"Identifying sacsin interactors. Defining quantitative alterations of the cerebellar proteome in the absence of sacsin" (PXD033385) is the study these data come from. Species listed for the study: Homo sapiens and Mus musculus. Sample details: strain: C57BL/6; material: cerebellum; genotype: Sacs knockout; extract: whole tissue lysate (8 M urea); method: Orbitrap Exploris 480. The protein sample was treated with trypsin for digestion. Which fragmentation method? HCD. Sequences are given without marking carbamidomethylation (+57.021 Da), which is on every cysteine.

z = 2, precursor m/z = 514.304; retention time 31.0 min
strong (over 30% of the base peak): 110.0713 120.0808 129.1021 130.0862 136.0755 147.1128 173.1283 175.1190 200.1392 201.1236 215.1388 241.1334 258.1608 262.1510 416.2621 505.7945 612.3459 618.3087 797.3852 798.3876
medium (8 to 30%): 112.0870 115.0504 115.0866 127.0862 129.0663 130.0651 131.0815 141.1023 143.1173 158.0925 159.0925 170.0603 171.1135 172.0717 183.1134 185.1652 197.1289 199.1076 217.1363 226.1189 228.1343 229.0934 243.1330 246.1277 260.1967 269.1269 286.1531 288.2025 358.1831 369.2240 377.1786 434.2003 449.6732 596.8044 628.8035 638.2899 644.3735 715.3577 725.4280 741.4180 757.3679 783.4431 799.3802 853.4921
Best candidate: NLRLDLQR
Conf.: fairly high, 95%
Mods: none
Molecular formula: C43H78N16O13
Intensity explained: 25%
Bond coverage: 5 of 7
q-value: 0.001
Protein match: 26S proteasome non-ATPase regulatory subunit 5 (Psmd5, Q8BJY1)
Residues: 83-90
Observed mass: 1026.593 Da
Fragment annotation: 175.1190 [y(1)], 416.2621 [y(3)], 644.3735 [y(5)], 228.1343 [b(2)], 612.3459 [b(5)], 725.4280 [b(6)], 853.4921 [b(7)], 158.0925 [y(1)-NH3], 286.1531 [y(2)-NH3], 783.4431 [y(6)-NH3], 200.1392 [a(2)], 505.7945 [precursor-NH3^2+], 112.0870 [imm(R-NH3)]